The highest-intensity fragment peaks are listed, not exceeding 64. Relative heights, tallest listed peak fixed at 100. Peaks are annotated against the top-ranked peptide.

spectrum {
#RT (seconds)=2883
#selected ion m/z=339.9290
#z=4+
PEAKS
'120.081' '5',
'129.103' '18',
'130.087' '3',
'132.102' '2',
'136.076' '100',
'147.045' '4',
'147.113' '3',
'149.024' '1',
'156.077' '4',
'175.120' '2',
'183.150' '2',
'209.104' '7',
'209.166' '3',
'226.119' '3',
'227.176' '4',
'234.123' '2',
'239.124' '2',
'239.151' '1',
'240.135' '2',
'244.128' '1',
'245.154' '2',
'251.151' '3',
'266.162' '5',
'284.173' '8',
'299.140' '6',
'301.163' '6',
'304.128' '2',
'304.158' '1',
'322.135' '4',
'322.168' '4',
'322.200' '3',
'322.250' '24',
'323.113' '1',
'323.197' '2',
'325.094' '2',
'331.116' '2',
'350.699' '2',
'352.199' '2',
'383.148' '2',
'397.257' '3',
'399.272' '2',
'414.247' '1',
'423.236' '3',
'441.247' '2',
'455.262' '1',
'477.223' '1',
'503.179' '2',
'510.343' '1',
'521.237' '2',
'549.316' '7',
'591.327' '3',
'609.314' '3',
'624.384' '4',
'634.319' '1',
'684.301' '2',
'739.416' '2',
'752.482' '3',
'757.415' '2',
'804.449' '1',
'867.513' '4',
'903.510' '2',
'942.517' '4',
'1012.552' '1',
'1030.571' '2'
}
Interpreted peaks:
  129.103 y(1)-H2O
  130.087 y(1)-NH3
  136.076 immonium Y
  147.113 y(1)
  227.176 int(II)
  244.128 int(DK)
  251.151 int(IH)
  266.162 y(2)-H2O
  284.173 y(2)
  299.140 a(2)
  397.257 y(3)
  510.343 y(4)
  521.237 int(YDKN)
  624.384 y(5)
  752.482 y(6)
  867.513 y(7)
  1012.552 y(8)-H2O
  1030.571 y(8)
Candidates, best first: {"YYYDKNIIHK": "99%"}
Mods: none
Chemical formula: C65H93N15O17
Theoretical neutral mass: 1355.6874 Da
Matched intensity: 57%

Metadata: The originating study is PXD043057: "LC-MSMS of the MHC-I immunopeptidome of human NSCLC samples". The sample was prepared from Homo sapiens. A protease was not used on the sample before the peptides were measured. Data were collected on orbitrap.